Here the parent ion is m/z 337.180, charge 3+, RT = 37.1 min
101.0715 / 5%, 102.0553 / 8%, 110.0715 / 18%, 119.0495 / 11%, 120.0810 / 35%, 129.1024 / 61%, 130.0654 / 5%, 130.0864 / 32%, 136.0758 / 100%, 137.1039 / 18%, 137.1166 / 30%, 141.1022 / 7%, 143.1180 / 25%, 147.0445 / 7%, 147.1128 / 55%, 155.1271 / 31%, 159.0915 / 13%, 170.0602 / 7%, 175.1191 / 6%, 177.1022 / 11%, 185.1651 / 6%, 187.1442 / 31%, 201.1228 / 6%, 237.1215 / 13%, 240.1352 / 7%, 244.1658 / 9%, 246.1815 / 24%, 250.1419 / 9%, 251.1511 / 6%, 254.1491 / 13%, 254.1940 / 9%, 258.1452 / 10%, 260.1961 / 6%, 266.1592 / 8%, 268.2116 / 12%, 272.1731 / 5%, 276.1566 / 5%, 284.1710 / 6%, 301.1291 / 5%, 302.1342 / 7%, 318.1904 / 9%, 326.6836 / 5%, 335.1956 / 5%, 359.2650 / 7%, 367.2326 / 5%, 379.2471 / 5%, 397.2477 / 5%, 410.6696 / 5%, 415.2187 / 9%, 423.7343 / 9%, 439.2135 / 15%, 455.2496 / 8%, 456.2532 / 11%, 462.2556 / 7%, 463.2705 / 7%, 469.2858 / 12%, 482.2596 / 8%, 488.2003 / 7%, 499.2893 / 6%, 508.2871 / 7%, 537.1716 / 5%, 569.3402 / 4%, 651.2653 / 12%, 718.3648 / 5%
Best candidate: YKEDDLVK, probability 99%
Mods: none
Elemental formula: C45H72N10O16
Monoisotopic mass: 1008.5128 Da
Explained intensity: 38%
Bond coverage: 5 of 7
Protein: Mechanosensitive cation channel TMEM63B (TMEM63B, Q5T3F8)
Residues: 232-239
Organism: Homo sapiens
Neutral mass: 1008.518 Da
Peaks accounted for: y1 147.1128 | y2 246.1815 | y3 359.2650 | y6 718.3648 | y7++ 423.7343 | b5 651.2653 | y1-H2O 129.1024 | y1-NH3 130.0864 | y7-NH3++ 415.2187 | KEDD internal 488.2003 | imm. E 102.0553 | imm. Y 136.0758

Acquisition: The material is from Homo sapiens. Conditions of this sample: material: prostate tissue, FFPE radical prostatectomy; extract: whole cell protein extract, FASP digest; method: super-SILAC spike-in, SAX fractionation, Q Exactive. The peptides result from digestion with trypsin. How were the ions fragmented? By HCD.